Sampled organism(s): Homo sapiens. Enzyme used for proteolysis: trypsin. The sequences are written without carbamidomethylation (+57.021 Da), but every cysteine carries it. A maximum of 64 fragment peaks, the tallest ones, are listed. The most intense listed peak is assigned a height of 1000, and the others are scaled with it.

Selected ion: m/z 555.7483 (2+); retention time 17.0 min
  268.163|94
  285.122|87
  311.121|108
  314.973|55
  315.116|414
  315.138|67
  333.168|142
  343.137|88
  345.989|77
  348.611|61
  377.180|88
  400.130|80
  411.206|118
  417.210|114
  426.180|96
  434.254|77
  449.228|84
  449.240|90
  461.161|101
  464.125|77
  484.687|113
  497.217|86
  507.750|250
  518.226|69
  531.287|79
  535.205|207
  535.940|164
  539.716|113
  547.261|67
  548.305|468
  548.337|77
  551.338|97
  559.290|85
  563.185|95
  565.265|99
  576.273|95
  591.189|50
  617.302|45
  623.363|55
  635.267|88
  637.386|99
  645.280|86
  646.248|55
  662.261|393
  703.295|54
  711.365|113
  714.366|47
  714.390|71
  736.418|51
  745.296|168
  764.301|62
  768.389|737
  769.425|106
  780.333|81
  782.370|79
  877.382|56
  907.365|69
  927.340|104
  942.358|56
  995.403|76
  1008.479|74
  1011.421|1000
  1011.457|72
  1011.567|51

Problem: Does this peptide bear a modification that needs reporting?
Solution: Yes, it bears phosphorylation on Y2.

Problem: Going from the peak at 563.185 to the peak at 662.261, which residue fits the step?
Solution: The separation is 99.076, consistent with valine (V) at residue mass 99.068.

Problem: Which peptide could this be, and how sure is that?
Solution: VY[Phospho]GYVTNSK
Certainty: high
Close rivals: -

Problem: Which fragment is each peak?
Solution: 315.12 a_2, 400.13 b_3, 449.24 y_4, 464.13 internal-Y[Phospho]GY, 497.22 y_8-H2O²⁺, 531.29 y_5-NH3, 548.31 y_5, 563.19 b_4, 662.26 b_5, 711.37 y_6, 745.30 b_6-H2O, 768.39 y_7, 1011.42 y_8

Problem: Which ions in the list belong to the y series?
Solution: y4, y5, y6, y7 and y8.